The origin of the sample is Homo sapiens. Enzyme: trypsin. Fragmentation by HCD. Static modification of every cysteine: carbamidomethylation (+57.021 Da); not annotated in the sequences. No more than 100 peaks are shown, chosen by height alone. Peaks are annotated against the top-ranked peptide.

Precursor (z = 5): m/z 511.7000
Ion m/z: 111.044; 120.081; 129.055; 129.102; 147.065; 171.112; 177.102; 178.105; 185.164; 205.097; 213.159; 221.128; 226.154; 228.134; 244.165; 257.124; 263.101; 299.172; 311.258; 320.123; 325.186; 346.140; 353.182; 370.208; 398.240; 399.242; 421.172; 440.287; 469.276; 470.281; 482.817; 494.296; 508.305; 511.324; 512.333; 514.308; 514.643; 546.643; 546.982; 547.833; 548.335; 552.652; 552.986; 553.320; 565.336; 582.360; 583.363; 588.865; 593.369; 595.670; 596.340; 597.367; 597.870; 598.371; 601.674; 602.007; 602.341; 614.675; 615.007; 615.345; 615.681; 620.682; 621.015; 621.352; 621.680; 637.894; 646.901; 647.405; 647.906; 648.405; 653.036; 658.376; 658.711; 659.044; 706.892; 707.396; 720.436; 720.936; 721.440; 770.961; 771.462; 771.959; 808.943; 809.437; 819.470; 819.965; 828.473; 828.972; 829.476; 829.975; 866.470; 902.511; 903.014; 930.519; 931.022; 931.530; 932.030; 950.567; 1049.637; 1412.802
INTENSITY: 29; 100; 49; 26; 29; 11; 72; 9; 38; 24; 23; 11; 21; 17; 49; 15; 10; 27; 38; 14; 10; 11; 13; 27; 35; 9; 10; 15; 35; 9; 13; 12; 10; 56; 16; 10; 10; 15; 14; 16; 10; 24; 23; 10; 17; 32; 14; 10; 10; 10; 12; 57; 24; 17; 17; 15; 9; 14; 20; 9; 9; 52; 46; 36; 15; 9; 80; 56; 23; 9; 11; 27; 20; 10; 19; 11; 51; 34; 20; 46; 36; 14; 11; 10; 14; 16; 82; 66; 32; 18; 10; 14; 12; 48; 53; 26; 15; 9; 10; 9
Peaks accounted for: {"120.08": "imm(F)", "129.10": "y1-H2O", "171.11": "int(LG)", "177.10": "int(GF-CO)", "178.11": "int(GF-CO) isotope", "185.16": "a2", "205.10": "int(GF)", "213.16": "b2", "226.15": "y2-H2O", "228.13": "int(IN)", "244.17": "y2", "257.12": "int(NAA)", "263.10": "int(FD)", "299.17": "int(INA)", "320.12": "int(GFD)", "370.21": "int(INAA)", "398.24": "int(VINA)", "399.24": "int(VINA) isotope", "421.17": "int(GFDT)", "440.29": "b4", "494.30": "b5-NH3", "514.31": "y13+++", "514.64": "y13+++ isotope", "547.83": "y9++", "548.34": "y9++ isotope", "552.65": "y14+++", "552.99": "y14+++ isotope", "553.32": "y14+++ 2nd isotope", "565.34": "b6-NH3", "582.36": "b6", "583.36": "b6 isotope", "597.37": "y10++", "597.87": "y10++ isotope", "598.37": "y10++ 2nd isotope", "601.67": "y15+++", "602.01": "y15+++ isotope", "602.34": "y15+++ 2nd isotope", "620.68": "y16+++", "621.02": "y16+++ isotope", "621.35": "y16+++ 2nd isotope", "646.90": "y11++", "647.41": "y11++ isotope", "647.91": "y11++ 2nd isotope", "648.41": "y11++ 3rd isotope", "658.38": "y17+++", "658.71": "y17+++ isotope", "659.04": "y17+++ 2nd isotope", "720.44": "y12++", "720.94": "y12++ isotope", "721.44": "y12++ 2nd isotope", "770.96": "y13++", "771.46": "y13++ isotope", "771.96": "y13++ 2nd isotope", "819.47": "y14-H2O++", "819.97": "y14-NH3++", "828.47": "y14++", "828.97": "y14++ isotope", "829.48": "y14++ 2nd isotope", "829.98": "y14++ 3rd isotope", "930.52": "y16++", "931.02": "y16++ isotope", "931.53": "y16++ 2nd isotope", "932.03": "y16++ 3rd isotope"}
Interpretation: LVINAALGFDTFVVMRHGLKKPK
Match confidence: confident
Monoisotopic mass: 2553.4618 Da
Precursor mass error: +0.7 ppm
Matched intensity: 75%
Bond coverage: 12 of 22
From protein: Ubiquitin-like modifier-activating enzyme ATG7 (ATG7, O95352)
Protein positions: 494-516
Species: Homo sapiens
Measured neutral mass: 2553.464 Da